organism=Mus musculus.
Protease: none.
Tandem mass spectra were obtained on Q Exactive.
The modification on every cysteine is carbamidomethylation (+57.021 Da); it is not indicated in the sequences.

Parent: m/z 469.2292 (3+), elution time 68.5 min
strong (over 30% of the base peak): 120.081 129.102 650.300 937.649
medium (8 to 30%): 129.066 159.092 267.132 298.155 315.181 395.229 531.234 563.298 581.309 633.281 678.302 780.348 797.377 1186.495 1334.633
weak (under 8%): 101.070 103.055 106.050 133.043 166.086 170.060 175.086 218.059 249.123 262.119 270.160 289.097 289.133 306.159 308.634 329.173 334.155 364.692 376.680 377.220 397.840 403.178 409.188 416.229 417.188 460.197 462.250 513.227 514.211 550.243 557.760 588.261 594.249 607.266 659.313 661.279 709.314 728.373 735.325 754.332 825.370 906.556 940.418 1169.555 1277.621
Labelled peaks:
y1	166.086
y2	267.132
y3	395.229
y4	581.309
y5	728.373
y5++	364.692
y9	1277.621
y10	1334.633
b2	129.066
b3	289.097
b4	417.188
b5	531.234
b6	678.302
b7	825.370
y2-H2O	249.123
y3-H2O	377.220
y4-H2O	563.298
y10-NH3++	659.313
b5-H2O	513.227
b5-NH3	514.211
b6-NH3	661.279
a2	101.070
a7	797.377
internal GC	218.059
internal NF	262.119
internal CK	289.133
internal FW-CO	306.159
internal WK	315.181
internal FW	334.155
internal CKN	403.178
internal NFF	409.188
internal WKT	416.229
internal GCKN	460.197
internal FWK	462.250
internal CKNF	550.243
Imm-F	120.081
Imm-C(cam)	133.043
Imm-W	159.092
Peptide: AGCKNFFWKTF
ID confidence: very strong
Modified residues: only the fixed ones
Molecular formula: C68H92N16O15S
Calculated monoisotopic mass: 1404.6649 Da
Error: +0.6 ppm
Intensity explained: 60%
Bond coverage: 10 of 10
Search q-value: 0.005
From protein: Somatostatin (Sst, P60041)
Precursor neutral mass: 1404.666 Da